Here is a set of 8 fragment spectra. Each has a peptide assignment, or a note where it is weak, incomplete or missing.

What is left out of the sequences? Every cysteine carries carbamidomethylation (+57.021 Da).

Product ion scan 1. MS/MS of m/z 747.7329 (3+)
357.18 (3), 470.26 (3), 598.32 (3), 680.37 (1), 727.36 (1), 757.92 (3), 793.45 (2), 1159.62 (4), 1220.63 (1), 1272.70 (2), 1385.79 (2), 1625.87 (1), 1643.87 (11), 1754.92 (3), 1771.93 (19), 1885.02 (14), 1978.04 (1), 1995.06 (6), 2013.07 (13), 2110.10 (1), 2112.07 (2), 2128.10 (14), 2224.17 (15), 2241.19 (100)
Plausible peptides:
#1 IDQLQEELLHTQLK(+86.04)YQR (0.85)
#2 anything else (0.15)
Formula: C99H161N27O32
Precursor mass error: -1.4 ppm
Marked peaks: b3 at 357.18; b4 at 470.26; b5 at 598.32; y4 at 680.37; b6 at 727.36; y11^2+ at 757.92; y5 at 793.45; y8 at 1159.62; y9 at 1272.70; y10 at 1385.79; y12-18 at 1625.87; y12 at 1643.87; y13-17 at 1754.92; y13 at 1771.93; y14 at 1885.02; y15-18 at 1995.06; y15 at 2013.07; y16-18 at 2110.10; y16 at 2128.10; precursor at 2241.19

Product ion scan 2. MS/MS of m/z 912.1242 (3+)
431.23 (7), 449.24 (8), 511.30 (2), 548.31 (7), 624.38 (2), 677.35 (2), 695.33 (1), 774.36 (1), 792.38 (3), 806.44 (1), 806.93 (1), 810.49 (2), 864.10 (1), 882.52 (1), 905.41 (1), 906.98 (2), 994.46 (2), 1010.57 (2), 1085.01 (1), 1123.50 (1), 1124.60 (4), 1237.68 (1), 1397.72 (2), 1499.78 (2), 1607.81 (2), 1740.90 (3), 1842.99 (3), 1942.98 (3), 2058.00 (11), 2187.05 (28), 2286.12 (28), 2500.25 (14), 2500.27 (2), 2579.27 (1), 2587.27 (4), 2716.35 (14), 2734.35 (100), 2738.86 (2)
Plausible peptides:
#1 FSK(+86.04)VEDMAELTCLNEASVLHNLK (0.90)
Formula: C118H192N30O40S2
Precursor mass error: +5.6 ppm
Marked peaks: b3-18 at 431.23; b3 at 449.24; y4 at 511.30; b4 at 548.31; y5 at 624.38; b5 at 677.35; b6 at 792.38; y14^2+ at 806.44; y7 at 810.49; b7-18 at 905.41; b8 at 994.46; y9 at 1010.57; y19-18^2+ at 1085.01; b9 at 1123.50; y10 at 1124.60; y12 at 1397.72; y15 at 1740.90; y17 at 1942.98; y18 at 2058.00; y19 at 2187.05; y20 at 2286.12; y21 at 2500.25; y22 at 2587.27; precursor at 2734.35

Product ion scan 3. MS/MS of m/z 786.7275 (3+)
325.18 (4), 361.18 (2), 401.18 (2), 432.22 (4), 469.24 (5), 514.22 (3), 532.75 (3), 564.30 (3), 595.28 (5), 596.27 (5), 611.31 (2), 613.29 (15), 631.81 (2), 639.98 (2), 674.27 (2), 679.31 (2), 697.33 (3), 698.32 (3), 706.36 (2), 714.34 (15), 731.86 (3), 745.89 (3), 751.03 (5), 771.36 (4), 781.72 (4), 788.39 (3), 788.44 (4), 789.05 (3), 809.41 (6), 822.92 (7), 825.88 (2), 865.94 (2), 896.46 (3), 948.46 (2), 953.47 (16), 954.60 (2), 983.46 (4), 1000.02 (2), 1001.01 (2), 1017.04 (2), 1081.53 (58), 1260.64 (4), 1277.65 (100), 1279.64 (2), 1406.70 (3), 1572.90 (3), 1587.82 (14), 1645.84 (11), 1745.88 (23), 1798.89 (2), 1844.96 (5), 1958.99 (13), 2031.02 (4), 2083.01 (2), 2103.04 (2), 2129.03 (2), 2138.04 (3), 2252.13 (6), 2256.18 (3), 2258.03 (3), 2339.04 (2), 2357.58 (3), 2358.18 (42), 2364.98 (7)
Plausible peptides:
#1 GAEAANVTGPGGVPVQGSK(+86.04)YAADR (0.90)
Formula: C100H160N30O36
Precursor mass error: -0.2 ppm
Marked peaks: y3 at 361.18; y4 at 432.22; int. PVQGS at 469.24; b6 at 514.22; y9-17^2+ at 532.75; y5 at 595.28; b7-17 at 596.27; b7 at 613.29; b8 at 714.34; y14^2+ at 745.89; b9 at 771.36; y6 at 809.41; y16^2+ at 822.92; y7 at 896.46; y8 at 953.47; b13 at 1081.53; b15-17 at 1260.64; b15 at 1277.65; y15 at 1587.82; y17 at 1745.88; y18 at 1844.96; y19 at 1958.99; precursor at 2358.18

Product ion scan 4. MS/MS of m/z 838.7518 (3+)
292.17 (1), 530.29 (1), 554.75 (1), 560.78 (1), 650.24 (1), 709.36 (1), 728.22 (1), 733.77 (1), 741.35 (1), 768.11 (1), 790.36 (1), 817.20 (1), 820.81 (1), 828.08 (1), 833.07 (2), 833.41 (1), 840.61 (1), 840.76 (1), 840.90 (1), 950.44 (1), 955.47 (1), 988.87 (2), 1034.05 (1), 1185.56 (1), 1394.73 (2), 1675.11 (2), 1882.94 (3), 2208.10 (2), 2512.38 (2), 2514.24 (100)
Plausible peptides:
#1 NM(+15.99)SVIAHVDHGKSTLTDSLVCK(+86.04) (0.25)
#2 NM(+15.99)SVIAHVDHGK(+86.04)STLTDSLVCK (0.10)
#3 anything else (0.65)
Marked peaks for the first candidate: y6-17 at 790.36; precursor-17^3+ at 833.07; b18^2+ at 955.47; y18^2+ at 1034.05; y12 at 1394.73; y16 at 1882.94; precursor at 2514.24

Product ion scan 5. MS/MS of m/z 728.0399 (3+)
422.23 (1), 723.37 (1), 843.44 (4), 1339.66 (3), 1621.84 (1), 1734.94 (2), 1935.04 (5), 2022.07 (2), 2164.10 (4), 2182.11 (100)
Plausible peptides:
#1 CSSILLHGK(+86.04)EQPLDEELK (0.40)
#2 anything else (0.60)
Marked peaks: y7^2+ at 422.23; y7 at 843.44; b11 at 1339.66; y13 at 1621.84; y14 at 1734.94; y16 at 1935.04; y17 at 2022.07; precursor at 2182.11

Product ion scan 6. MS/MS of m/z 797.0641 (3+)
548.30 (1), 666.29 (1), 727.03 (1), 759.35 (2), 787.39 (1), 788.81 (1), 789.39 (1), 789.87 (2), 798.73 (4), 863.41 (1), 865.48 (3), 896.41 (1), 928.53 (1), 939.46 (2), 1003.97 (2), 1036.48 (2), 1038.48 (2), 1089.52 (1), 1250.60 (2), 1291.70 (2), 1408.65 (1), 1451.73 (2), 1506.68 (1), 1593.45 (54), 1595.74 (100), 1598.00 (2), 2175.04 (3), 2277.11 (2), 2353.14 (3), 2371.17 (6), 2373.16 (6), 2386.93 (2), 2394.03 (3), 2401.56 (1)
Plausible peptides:
#1 LTGIK(+86.04)HELQANCYEEVKDR (0.35)
#2 anything else (0.65)
Marked peaks: b14-18^2+ at 863.41; b7 at 865.48; b11 at 1291.70; b12 at 1451.73; y12-18 at 1506.68; y17 at 2175.04

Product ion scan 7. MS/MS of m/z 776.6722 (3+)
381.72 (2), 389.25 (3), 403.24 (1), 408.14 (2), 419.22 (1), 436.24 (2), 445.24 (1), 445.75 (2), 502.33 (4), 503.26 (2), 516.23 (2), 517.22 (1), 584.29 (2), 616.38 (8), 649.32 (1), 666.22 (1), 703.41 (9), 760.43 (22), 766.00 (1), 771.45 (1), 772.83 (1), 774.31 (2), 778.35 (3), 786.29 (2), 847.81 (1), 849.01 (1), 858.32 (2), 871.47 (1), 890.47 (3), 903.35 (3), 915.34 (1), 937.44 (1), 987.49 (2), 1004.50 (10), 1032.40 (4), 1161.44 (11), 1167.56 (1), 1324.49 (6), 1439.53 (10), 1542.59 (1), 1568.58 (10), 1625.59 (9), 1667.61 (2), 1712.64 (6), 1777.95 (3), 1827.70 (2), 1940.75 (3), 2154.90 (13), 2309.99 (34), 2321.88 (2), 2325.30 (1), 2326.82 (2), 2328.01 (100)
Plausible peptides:
#1 KEEEEEEEEYDEGSNLK(+86.04)R (0.90)
Formula: C95H146N24O44
Precursor mass error: +1.0 ppm
Marked peaks: y2 at 389.25; int. EYD at 408.14; y7-18^2+ at 436.24; y7^2+ at 445.24; y3 at 502.33; b4 at 516.23; y9^2+ at 584.29; y4 at 616.38; y5 at 703.41; y6 at 760.43; b6 at 774.31; b14-18^2+ at 847.81; y7-18 at 871.47; b7 at 903.35; y8 at 1004.50; b8 at 1032.40; b9 at 1161.44; y9 at 1167.56; b10 at 1324.49; b11 at 1439.53; b12 at 1568.58; b13 at 1625.59; b14 at 1712.64; precursor at 2328.01

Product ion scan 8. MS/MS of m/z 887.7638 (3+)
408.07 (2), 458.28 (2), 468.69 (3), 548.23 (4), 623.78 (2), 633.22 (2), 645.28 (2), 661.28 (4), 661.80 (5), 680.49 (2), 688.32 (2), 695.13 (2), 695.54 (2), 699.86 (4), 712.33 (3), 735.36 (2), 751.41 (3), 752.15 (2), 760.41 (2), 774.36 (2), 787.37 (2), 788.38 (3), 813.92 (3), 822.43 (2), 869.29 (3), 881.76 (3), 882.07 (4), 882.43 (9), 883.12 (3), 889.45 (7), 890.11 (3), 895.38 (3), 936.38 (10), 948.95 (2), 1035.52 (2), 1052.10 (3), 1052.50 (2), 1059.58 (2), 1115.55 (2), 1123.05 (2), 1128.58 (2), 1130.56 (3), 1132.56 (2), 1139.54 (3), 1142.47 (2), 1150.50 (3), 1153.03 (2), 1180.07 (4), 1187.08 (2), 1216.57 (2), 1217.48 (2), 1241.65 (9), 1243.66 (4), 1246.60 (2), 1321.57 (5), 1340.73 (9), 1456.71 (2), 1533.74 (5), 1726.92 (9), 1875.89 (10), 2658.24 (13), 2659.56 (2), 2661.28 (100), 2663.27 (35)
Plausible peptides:
#1 VKDTEDVPMILVGNK(+86.04)CDLEDER (0.40)
#2 anything else (0.60)
Marked peaks: y7^2+ at 468.69; y4 at 548.23; y9-18^2+ at 623.78; y10^2+ at 661.28; b6 at 688.32; b7 at 787.37; precursor-18^3+ at 881.76; precursor-17^3+ at 882.07; y7 at 936.38; b10 at 1128.58; y8 at 1150.50; b11 at 1241.65; y10 at 1321.57; b12 at 1340.73; y12 at 1533.74; precursor at 2661.28

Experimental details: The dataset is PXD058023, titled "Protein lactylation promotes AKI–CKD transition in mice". The biological source of the sample is Mus musculus. Protein digestion was performed with trypsin. Instrument | timsTOF Pro. The software merged each recognised isotope cluster into one peak at charge 1.